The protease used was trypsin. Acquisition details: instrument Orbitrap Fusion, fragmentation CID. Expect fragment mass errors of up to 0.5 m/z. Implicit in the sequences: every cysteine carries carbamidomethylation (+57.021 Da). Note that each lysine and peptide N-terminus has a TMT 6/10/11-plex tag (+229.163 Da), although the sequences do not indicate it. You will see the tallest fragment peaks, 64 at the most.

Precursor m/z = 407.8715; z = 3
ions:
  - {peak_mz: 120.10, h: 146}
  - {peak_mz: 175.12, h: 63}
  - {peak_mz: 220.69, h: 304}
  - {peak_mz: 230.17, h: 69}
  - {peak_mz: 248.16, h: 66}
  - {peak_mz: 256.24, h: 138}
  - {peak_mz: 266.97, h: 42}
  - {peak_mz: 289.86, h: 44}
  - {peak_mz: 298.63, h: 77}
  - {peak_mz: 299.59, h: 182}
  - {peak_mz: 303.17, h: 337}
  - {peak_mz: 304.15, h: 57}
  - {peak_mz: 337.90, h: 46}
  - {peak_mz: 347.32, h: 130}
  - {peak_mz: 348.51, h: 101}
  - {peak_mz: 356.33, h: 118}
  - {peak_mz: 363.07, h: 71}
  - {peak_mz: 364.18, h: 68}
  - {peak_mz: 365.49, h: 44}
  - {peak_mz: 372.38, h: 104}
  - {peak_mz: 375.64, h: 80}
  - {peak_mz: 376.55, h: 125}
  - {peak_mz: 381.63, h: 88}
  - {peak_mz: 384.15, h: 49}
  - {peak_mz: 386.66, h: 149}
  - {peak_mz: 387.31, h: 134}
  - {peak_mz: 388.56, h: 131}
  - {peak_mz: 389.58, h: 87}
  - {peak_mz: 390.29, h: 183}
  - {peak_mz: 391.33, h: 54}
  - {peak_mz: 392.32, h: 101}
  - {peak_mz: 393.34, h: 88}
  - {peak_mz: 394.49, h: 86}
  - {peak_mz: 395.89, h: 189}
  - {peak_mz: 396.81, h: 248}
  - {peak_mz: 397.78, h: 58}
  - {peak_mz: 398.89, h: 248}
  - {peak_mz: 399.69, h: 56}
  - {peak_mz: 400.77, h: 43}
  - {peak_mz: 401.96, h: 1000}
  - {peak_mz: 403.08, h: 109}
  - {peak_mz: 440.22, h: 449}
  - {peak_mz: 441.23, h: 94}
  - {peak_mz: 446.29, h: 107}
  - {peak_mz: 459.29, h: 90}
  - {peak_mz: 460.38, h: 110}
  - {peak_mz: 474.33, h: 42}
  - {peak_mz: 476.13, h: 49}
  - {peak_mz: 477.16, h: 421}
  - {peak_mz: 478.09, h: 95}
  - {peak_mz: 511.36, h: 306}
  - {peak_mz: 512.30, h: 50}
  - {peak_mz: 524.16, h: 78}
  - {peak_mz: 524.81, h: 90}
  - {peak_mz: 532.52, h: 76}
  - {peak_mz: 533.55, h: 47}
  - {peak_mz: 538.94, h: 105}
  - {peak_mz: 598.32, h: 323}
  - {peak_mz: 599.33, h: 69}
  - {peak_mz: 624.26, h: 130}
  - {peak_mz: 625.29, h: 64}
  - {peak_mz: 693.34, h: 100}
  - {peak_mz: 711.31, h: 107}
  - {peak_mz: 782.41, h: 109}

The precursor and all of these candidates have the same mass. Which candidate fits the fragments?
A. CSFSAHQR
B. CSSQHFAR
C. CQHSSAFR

A fits best. Number of matched b and y ions: 15 for A, 5 for B and 4 for C.

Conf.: 0.99
Peaks accounted for:
Imm-F: 120.10
y1: 175.12
y3++: 220.69
y4++: 256.24
y5++: 299.59
y2: 303.17
b4-H2O++: 347.32
b4++: 356.33
b1: 390.29
b1 13C: 391.33
p-H2O+++: 401.96
y3: 440.22
y3 13C: 441.23
b2-H2O: 459.29
b6++: 460.38
b2: 477.16
b2 13C: 478.09
y4: 511.36
y4 13C: 512.30
b7++: 524.16
y5: 598.32
y5 13C: 599.33
b3: 624.26
b3 13C: 625.29
b4-H2O: 693.34
b4: 711.31
b5: 782.41